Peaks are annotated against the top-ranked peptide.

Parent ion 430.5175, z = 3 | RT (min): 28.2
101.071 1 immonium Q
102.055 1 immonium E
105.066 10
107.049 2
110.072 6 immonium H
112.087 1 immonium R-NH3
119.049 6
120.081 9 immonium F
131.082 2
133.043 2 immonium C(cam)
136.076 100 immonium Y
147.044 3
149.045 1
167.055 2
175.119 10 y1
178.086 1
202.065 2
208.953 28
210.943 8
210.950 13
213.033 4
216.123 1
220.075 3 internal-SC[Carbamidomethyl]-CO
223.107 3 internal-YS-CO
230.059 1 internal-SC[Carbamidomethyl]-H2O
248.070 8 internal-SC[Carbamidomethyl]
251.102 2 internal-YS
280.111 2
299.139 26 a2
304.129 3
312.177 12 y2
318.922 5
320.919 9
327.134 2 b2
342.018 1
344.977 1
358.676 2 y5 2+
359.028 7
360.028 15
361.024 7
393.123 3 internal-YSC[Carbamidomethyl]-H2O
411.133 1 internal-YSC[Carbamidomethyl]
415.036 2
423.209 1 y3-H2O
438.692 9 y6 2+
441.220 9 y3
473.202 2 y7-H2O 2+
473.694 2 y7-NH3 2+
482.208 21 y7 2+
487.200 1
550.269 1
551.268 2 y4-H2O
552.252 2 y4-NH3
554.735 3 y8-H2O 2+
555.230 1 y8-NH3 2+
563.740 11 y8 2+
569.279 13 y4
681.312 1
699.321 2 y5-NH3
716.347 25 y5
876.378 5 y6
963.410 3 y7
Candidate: YYSC[Carbamidomethyl]FQEHR, probability 99%
Modifications: carbamidomethylation on C4
Elemental formula: C57H76N16O17S
Theoretical neutral mass: 1288.5295 Da
Intensity explained: 69%
Bonds covered: 8 of 8
Measured neutral mass: 1288.531 Da
Order taken from the database: none

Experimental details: Taxonomy: Homo sapiens. Experimental condition: strain: U2OS; material: cells; extract: SUMO-modified peptides enriched; method: Q Exactive HF, unfractionated; fraction: unfractionated. Digest: trypsin. Fragmentation method: HCD.